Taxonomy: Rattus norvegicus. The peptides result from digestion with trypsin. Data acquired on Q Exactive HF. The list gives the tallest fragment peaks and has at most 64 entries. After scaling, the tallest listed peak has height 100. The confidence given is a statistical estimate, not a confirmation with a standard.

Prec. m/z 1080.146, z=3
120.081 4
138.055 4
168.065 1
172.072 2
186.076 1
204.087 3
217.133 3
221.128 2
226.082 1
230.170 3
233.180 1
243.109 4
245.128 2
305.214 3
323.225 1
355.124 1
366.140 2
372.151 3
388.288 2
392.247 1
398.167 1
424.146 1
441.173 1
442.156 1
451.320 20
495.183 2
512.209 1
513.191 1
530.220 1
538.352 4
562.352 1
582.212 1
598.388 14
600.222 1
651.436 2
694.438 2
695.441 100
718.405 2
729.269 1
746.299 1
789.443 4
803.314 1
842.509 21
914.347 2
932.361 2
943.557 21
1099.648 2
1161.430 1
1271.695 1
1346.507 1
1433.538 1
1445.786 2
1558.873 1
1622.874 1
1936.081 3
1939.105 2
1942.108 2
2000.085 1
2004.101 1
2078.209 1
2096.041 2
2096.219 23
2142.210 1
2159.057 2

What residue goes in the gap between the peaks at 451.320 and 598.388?
The two peaks differ by 147.068; this matches phenylalanine (F), residue mass 147.068.

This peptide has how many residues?
Residue count: 31.

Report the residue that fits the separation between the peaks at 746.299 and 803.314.
The spacing of 57.015 matches glycine (G), whose residue mass is 57.021.

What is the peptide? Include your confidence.
NGAESASEGEGGDANSGSTDSSGDGVTFPFK[+304.2071] (near certain)

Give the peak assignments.
120.081	imm F
172.072	b2
217.133	internal FP-CO
226.082	b3-NH3
243.109	b3
245.128	internal FP
305.214	intact tag
355.124	b4-NH3
372.151	b4
441.173	b5-H2O
442.156	b5-NH3
451.320	y1
512.209	b6-H2O
513.191	b6-NH3
530.220	b6
598.388	y2
600.222	b7-NH3
695.441	y3
729.269	b8-NH3
746.299	b8
803.314	b9
842.509	y4
914.347	b10-H2O
932.361	b10
943.557	y5
1099.648	y7
1161.430	b13
1271.695	y9
1346.507	b15
1433.538	b16

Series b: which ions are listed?
b2, b3, b4, b6, b8, b9, b10, b13, b15 and b16.

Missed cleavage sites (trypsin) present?
No site was missed.

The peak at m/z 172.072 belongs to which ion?
At m/z 172.072: b2, corresponding to the first 2 residues (NG), charge 1+.